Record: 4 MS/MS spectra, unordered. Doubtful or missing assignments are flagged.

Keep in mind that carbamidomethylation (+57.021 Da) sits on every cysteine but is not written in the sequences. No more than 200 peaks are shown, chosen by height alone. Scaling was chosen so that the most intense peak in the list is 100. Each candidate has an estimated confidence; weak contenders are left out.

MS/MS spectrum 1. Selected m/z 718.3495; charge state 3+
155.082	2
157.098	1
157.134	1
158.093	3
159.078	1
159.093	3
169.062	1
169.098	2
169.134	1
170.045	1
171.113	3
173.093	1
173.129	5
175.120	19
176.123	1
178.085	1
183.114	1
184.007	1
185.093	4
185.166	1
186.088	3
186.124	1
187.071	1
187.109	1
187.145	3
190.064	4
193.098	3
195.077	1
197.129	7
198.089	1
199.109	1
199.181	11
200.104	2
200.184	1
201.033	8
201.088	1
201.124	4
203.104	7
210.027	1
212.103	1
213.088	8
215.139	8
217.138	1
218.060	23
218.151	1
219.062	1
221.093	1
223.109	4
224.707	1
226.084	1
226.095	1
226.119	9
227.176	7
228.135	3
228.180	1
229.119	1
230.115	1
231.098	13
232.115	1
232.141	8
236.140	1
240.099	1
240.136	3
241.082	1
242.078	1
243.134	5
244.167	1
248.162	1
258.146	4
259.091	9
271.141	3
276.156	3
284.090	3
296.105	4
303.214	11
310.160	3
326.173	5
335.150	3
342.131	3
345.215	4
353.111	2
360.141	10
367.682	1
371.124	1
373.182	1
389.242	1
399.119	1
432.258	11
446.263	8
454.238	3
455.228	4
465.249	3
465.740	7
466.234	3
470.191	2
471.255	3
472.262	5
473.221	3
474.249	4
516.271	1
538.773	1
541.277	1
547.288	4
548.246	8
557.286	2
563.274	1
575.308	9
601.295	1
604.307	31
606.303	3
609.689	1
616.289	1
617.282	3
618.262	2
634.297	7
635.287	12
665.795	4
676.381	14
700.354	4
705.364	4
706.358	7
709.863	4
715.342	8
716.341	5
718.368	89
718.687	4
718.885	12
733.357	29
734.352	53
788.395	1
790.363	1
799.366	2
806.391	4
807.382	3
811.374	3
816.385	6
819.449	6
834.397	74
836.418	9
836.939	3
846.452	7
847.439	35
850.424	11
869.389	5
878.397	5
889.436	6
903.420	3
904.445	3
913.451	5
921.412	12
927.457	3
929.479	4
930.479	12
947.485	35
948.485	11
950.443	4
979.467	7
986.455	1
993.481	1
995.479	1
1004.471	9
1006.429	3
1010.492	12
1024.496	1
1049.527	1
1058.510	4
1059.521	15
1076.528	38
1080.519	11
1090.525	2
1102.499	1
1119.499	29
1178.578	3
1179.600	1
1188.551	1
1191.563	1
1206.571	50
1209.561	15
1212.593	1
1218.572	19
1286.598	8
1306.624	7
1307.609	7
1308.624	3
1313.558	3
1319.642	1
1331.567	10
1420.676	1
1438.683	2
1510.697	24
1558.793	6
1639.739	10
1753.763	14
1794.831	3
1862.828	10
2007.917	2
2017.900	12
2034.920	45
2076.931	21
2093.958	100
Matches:
1. RFEN[Deamidated]SVITEEITEGDEKR (0.90)
Elemental formula: C90H145N25O36; Precursor mass error: -0.8 ppm; Bond coverage: 13 of 17; Residues whose order the peaks leave open: R1-N4, T8-E9
Matched peaks: 175.120 y1 +R | 303.214 y2 +K | 432.258 y3 +E | 547.288 y4 +D | 604.307 y5 +G | 733.357 y6 +E | 834.397 y7 +T | 947.485 y8 +I | 474.249 y8^2 | 1076.528 y9 +E | 538.773 y9^2 | 1306.624 y11 +TE | 548.246 b4 | 635.287 b5 +S | 734.352 b6 +V | 367.682 b6^2 | 847.439 b7 +I | 1206.571 b10 +TEE | 1319.642 b11 +I | 158.093 y1-NH3 | 715.342 y6-H2O | 816.385 y7-H2O | 929.479 y8-H2O | 465.249 y8-H2O^2 | 1058.510 y9-H2O | 617.282 b5-H2O | 618.262 b5-NH3 | 930.479 b8-H2O | 465.740 b8-H2O^2 | 466.234 b8-NH3^2 | 1059.521 b9-H2O | 1188.551 b10-H2O | 706.358 a6 | 1178.578 a10 | 342.131 internal-TEE-H2O | 360.141 internal-TEE | 176.123 y1 iso1 | 716.341 y6-H2O iso1 | 948.485 y8 iso1

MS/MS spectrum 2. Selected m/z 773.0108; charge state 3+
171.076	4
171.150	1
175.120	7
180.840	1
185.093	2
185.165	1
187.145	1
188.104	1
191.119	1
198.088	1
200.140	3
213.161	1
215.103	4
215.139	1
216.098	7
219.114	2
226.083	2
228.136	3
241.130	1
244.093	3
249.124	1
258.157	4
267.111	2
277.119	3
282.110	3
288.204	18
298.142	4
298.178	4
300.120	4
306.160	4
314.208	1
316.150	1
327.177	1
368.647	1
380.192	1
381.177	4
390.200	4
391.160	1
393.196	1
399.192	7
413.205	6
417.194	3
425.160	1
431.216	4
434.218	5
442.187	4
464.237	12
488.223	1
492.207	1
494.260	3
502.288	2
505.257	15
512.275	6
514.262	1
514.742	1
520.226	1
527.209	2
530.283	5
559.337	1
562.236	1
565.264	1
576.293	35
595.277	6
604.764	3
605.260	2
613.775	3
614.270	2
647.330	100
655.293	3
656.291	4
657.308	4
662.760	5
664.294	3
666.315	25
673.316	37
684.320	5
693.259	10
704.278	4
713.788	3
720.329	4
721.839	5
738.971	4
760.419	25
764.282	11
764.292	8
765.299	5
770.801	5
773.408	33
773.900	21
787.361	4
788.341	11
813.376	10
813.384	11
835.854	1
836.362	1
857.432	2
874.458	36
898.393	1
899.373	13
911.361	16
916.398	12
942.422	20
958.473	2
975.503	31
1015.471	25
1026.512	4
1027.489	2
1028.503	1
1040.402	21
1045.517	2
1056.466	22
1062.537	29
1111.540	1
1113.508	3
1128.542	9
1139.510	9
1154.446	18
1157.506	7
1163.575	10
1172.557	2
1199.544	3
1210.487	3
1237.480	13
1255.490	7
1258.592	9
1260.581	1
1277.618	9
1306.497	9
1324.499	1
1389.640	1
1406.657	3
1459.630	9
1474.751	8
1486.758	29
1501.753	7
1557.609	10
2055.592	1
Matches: no reliable match

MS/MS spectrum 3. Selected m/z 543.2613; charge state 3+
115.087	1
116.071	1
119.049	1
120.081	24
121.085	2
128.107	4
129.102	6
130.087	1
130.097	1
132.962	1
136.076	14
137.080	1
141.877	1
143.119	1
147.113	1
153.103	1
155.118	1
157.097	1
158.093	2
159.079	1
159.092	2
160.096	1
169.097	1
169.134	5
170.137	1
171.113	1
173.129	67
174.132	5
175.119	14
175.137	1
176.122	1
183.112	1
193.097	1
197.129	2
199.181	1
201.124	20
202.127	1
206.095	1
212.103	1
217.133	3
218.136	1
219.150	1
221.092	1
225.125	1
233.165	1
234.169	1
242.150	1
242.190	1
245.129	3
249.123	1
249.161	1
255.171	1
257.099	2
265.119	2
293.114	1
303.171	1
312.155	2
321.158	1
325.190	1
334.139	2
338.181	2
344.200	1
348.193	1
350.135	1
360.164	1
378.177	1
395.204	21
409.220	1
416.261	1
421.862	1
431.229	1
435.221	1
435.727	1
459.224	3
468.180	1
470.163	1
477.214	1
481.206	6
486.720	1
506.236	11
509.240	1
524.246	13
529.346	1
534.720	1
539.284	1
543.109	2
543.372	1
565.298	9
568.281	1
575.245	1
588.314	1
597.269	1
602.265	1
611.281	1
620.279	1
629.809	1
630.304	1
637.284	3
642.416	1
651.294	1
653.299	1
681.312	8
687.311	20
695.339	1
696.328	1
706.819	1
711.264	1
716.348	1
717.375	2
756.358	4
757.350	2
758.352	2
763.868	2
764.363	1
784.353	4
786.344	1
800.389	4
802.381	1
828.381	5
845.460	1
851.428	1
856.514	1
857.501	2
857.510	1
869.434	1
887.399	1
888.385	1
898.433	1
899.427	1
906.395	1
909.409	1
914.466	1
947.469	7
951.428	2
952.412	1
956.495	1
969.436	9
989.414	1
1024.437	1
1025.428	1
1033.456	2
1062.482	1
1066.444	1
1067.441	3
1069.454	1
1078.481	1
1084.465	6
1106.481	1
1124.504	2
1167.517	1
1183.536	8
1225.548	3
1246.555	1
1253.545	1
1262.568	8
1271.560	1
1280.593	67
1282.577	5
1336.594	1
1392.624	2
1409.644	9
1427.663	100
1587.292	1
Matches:
1. TVFPVDFIYEGYR with a sodium ion in place of a proton (+21.982 Da) (unlocalised) (0.90)
Matched peaks: 175.119 y1 +R | 338.181 y2 +Y | 395.204 y3 +G | 524.246 y4 +E | 687.311 y5 +Y | 800.389 y6 +I | 947.469 y7 +F | 1084.465 y8 +D[Cation:Na] | 1183.536 y9 +V | 1280.593 y10 +P | 1427.663 y11 +F | 763.868 y12^2 +V | 201.124 b2 +TV | 348.193 b3 +F | 681.312 b6 +PVD[Cation:Na] | 828.381 b7 +F | 158.093 y1-NH3 | 321.158 y2-NH3 | 378.177 y3-NH3 | 506.236 y4-H2O | 1066.444 y8-H2O | 1067.441 y8-NH3 | 1262.568 y10-H2O | 1409.644 y11-H2O | 183.112 b2-H2O | 173.129 a2 | 169.134 internal-PV-CO | 193.097 internal-GY-CO | 197.129 internal-PV | 217.133 internal-FP-CO | 221.092 internal-GY | 245.129 internal-FP | 265.119 internal-YE-CO | 293.114 internal-YE | 334.139 internal-PVD[Cation:Na] | 344.200 internal-VFP | 350.135 internal-YEG | 481.206 internal-FPVD[Cation:Na] | 757.350 internal-PVD[Cation:Na]FIY | 120.081 imm(F) | 136.076 imm(Y) | 121.085 imm(F) iso1 | 137.080 imm(Y) iso1 | 170.137 internal-PV-CO iso1 | 174.132 a2 iso1 | 175.137 a2 iso2 | 176.122 y1 iso1 | 202.127 b2 iso1 | 218.136 internal-FP-CO iso1 | 764.363 y12^2 iso1

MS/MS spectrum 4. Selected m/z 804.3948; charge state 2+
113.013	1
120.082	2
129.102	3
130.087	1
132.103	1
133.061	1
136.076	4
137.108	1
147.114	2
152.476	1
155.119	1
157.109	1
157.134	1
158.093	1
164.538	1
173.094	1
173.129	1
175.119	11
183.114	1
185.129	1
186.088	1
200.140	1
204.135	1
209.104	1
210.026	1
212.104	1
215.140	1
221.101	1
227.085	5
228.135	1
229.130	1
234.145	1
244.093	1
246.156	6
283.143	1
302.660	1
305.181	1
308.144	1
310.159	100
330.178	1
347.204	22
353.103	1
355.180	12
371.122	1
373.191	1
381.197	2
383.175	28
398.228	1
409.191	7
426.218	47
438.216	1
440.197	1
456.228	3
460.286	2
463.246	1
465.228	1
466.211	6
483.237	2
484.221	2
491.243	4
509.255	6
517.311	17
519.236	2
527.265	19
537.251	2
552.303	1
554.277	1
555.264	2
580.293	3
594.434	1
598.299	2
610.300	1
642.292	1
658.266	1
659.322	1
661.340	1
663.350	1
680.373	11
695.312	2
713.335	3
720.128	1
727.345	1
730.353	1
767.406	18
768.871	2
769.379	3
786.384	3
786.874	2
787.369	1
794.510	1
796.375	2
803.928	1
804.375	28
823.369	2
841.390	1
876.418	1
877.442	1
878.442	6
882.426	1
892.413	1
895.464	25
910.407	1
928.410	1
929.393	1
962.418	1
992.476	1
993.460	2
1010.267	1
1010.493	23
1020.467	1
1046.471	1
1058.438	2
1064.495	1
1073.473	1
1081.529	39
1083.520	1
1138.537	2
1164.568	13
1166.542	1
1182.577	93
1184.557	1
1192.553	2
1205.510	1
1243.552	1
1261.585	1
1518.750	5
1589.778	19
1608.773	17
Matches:
1. AK[Biotin]TADQSYGITAR (0.90)
Elemental formula: C68H110N20O23S; Precursor mass error: -1.4 ppm; Bond coverage: 11 of 12; Residues whose order the peaks leave open: A1-K2
Matched peaks: 175.119 y1 +R | 246.156 y2 +A | 347.204 y3 +T | 460.286 y4 +I | 517.311 y5 +G | 680.373 y6 +Y | 767.406 y7 +S | 895.464 y8 +Q | 1010.493 y9 +D | 1081.529 y10 +A | 1182.577 y11 +T | 426.218 b2 +AK[Biotin] | 527.265 b3 +T | 598.299 b4 +A | 713.335 b5 +D | 841.390 b6 +Q | 1261.585 b10 | 157.109 y1-H2O | 158.093 y1-NH3 | 229.130 y2-NH3 | 330.178 y3-NH3 | 663.350 y6-NH3 | 878.442 y8-NH3 | 992.476 y9-H2O | 993.460 y9-NH3 | 1064.495 y10-NH3 | 1164.568 y11-H2O | 1518.750 y12-H2O | 409.191 b2-NH3 | 509.255 b3-H2O | 580.293 b4-H2O | 910.407 b7-H2O | 1073.473 b8-H2O | 173.094 internal-TA | 215.140 internal-IT | 244.093 internal-DQ | 438.216 internal-K[Biotin]T-H2O | 456.228 internal-K[Biotin]T | 642.292 internal-K[Biotin]TAD | 136.076 imm(Y)

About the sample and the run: Biological source: Sordaria macrospora. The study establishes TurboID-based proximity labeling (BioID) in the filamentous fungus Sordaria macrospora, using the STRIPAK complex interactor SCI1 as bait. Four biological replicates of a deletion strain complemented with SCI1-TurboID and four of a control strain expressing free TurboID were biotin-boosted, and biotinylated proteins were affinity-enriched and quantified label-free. Mycelium ground in liquid nitrogen, lysed, SDS-denatured; biotinylated proteins enriched on Strep-Tactin Sepharose, short SDS-PAGE, in-gel trypsin digest, C18 StageTips; nanoLC C18 50 cm, Q Exactive HF, HCD, label-free quantification (MaxQuant). Peptides were produced with trypsin as the protease. The experiment used Q Exactive HF as its mass spectrometer. Where isotope peaks gave a fragment's charge, it was converted to its singly charged m/z.